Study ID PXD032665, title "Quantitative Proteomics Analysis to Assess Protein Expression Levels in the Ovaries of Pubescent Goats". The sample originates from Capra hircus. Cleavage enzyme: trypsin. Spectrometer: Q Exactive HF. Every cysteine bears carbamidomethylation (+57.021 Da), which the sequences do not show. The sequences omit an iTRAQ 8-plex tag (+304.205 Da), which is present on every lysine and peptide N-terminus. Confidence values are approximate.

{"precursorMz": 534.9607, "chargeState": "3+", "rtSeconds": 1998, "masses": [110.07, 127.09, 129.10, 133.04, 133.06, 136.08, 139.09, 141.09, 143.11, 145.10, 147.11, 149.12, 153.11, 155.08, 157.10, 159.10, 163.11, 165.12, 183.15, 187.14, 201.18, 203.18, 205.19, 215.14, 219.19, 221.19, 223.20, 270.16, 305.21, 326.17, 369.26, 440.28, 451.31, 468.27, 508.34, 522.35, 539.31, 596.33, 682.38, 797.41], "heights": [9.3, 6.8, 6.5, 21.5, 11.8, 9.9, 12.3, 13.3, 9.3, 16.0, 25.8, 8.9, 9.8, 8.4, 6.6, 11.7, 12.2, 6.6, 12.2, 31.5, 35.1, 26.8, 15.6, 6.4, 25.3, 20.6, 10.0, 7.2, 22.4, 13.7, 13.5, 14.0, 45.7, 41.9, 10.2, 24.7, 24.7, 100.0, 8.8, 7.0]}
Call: YAGPLDCAK, very high, 99%
Chemical formula: C57[13C]14H115N17[15N]2O20S; Calculated mass: 1601.8697 Da; Bond coverage: 7 of 8; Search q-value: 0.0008; Protein match: Mitochondrial carnitine/acylcarnitine carrier protein (SLC25A20, A0A452E3X4); Neutral mass: 1601.860 Da
Fragment matches:
y_1+ +K	451.31
y_2+ +A	522.35
y_3+ +C	682.38
y_4+ +D	797.41
b_1+ +Y	468.27
b_2+ +A	539.31
b_3+ +G	596.33
a_1+	440.28
int(PLD)	326.17
imm. C(cam)	133.04
imm. Y	136.08
tag ion	305.21